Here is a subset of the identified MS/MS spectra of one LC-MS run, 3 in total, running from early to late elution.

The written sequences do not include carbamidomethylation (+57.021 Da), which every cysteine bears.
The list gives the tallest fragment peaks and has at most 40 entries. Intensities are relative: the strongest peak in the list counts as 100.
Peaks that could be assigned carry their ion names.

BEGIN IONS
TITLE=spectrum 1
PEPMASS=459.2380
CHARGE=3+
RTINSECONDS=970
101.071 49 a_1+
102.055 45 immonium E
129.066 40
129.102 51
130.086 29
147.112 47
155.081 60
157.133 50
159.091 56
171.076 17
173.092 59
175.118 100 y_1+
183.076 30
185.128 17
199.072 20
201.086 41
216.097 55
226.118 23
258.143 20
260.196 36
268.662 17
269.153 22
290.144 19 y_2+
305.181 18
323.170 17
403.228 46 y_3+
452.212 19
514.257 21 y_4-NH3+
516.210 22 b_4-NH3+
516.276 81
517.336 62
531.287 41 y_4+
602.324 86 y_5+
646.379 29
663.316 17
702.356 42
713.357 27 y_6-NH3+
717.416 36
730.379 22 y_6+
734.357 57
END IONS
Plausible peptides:
* QKEM[Oxidation]LQAQLDR	0.99

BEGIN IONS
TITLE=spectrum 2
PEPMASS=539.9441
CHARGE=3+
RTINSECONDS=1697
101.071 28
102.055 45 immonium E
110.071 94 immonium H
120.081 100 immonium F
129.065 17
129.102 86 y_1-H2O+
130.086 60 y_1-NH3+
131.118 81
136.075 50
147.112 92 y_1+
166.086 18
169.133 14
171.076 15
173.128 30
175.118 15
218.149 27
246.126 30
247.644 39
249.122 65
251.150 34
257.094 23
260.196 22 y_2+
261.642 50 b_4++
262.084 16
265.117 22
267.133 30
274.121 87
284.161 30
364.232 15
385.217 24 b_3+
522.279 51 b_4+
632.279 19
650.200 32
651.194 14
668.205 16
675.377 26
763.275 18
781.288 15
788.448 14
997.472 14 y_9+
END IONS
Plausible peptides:
* RDLHVSTGEFTDLK	0.90

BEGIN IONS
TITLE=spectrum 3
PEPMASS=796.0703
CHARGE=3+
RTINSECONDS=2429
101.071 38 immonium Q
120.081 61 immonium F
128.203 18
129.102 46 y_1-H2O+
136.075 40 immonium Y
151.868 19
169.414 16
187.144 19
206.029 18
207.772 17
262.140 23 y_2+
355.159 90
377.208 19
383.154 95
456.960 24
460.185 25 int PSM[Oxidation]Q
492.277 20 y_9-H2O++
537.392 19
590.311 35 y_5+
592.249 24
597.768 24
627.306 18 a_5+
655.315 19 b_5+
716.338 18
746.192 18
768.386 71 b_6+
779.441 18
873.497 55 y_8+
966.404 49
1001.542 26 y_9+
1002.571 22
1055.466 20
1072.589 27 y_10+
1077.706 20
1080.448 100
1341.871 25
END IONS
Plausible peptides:
* KYSEFLPSM[Oxidation]QSAQGLITQVDK	0.90

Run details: The sample was sourced from Homo sapiens. Protease for the digest: trypsin. Instrument: Q Exactive; fragmentation: HCD.